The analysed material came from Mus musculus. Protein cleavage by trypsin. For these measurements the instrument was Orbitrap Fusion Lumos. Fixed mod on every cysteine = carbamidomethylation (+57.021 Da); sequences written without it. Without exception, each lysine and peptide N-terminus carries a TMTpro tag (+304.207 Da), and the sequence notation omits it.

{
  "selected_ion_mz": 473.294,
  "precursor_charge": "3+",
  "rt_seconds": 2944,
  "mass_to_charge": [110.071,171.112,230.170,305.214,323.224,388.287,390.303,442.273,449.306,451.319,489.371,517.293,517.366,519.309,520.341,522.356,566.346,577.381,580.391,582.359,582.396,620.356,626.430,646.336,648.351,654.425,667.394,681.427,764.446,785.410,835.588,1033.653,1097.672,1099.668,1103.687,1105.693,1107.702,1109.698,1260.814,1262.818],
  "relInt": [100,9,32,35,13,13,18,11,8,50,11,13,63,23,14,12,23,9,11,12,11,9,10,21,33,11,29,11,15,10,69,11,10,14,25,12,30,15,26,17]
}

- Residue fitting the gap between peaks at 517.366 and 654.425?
  For a gap of 137.059, the match is histidine (H), with residue mass 137.059.

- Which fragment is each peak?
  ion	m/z
y1 +K	451.319
y2 +D	566.346
y3 +T	667.394
y4 +P	764.446
b2 +LV	517.366
b3 +H	654.425
a1	390.303
a2	489.371
a3	626.430
imm(H)	110.071
cleaved tag	305.214

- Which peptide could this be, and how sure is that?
  LVHPTDK
Estimated confidence: high

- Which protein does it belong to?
  Cytoplasmic FMR1-interacting protein 1 (Cyfip1, Q7TMB8), residues 416 to 422; the same sequence is also encoded elsewhere (other genes: 1).

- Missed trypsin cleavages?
  Zero.

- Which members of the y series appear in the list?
  y1, y2, y3 and y4.

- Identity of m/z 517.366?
  The m/z 517.366 peak is b2, meaning the first 2 residues (LV), charge 1+.